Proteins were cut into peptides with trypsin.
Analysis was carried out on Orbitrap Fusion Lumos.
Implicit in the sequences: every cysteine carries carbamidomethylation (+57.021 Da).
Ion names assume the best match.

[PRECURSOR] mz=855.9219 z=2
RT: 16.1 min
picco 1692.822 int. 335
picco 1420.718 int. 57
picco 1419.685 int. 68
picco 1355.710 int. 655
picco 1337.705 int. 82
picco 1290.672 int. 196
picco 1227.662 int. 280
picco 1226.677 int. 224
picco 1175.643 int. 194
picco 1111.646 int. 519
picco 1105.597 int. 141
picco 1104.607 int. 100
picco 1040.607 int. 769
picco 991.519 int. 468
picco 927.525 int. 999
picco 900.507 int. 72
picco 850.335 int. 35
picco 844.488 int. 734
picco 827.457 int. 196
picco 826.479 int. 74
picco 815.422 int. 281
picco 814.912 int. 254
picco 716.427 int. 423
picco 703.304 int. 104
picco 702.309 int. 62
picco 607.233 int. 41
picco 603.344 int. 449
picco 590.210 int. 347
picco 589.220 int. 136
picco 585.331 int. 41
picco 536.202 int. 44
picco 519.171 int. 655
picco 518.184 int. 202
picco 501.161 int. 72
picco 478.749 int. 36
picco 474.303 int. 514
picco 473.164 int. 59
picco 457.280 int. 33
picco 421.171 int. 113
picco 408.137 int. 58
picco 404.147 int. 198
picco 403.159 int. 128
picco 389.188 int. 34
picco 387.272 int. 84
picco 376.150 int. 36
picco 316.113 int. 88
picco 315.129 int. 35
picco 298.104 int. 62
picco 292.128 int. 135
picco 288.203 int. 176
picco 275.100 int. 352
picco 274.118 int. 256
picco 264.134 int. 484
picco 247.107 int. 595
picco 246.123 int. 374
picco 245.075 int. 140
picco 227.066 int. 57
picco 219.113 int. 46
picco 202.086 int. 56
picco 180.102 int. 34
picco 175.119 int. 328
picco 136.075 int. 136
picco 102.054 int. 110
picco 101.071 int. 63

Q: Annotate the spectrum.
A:
927.525 y8-64
1040.607 y9-64
844.488 y7
1355.710 y12-64
519.171 b4-17
1111.646 y10-64
474.303 y4
264.134 a2
991.519 y8
603.344 y5
716.427 y6
275.100 b2-17
590.210 b5-17
175.119 y1
274.118 b2-18
1226.677 y11-64
518.184 b4-18
404.147 b3-17
1290.672 y11
827.457 y7-17
1175.643 y10
288.203 y2
245.075 internal-ED
589.220 b5-18
136.075 immonium Y
292.128 b2
403.159 b3-18
421.171 b3
102.054 immonium E
1104.607 y9
316.113 internal-EDA
387.272 y3
826.479 y7-18
101.071 a1
702.309 b6-18
298.104 internal-EDA-18
408.137 internal-YED
227.066 internal-ED-18
536.202 b4
585.331 y5-18
607.233 b5
850.335 b7-17
389.188 internal-LM(+15.99)Q
457.280 y4-17

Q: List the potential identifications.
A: QYEDALM(+15.99)QLESVLR, 99%